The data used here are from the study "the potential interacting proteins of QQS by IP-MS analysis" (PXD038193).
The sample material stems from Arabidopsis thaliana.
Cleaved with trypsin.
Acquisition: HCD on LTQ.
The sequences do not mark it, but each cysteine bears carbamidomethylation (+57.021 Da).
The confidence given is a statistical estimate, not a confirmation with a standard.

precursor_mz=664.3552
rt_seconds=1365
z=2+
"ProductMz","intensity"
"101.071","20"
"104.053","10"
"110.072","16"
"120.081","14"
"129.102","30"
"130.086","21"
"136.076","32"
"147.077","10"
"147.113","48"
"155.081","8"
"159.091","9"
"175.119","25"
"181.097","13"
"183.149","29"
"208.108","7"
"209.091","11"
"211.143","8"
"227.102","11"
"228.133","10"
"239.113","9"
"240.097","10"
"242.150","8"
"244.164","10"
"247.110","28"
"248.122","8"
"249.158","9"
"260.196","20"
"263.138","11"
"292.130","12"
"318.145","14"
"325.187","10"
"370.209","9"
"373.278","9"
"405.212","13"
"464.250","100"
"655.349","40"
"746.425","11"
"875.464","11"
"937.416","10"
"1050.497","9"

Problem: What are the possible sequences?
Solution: {"QPVQENQMLIK": "99%"}

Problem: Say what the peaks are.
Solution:
101.07: a1+
104.05: imm(M)
129.10: y1-H2O+
130.09: y1-NH3+
147.11: y1+
208.11: b2-H2O+
209.09: b2-NH3+
260.20: y2+
325.19: b3+
373.28: y3+
655.35: precursor-H2O++
746.43: y6+
875.46: y7+
937.42: b8-H2O+
1050.50: b9-H2O+

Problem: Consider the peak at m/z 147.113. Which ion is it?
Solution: m/z 147.113 represents y1+, namely the last residue (K), charge 1+.

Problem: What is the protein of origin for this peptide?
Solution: Nuclear pore complex protein NUP85 (NUP85, Q8RXH2), residues 501 to 511; the same sequence is also encoded elsewhere (other genes: 1).

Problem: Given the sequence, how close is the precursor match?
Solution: Calculated m/z 664.3556 implies an error of -0.5 ppm.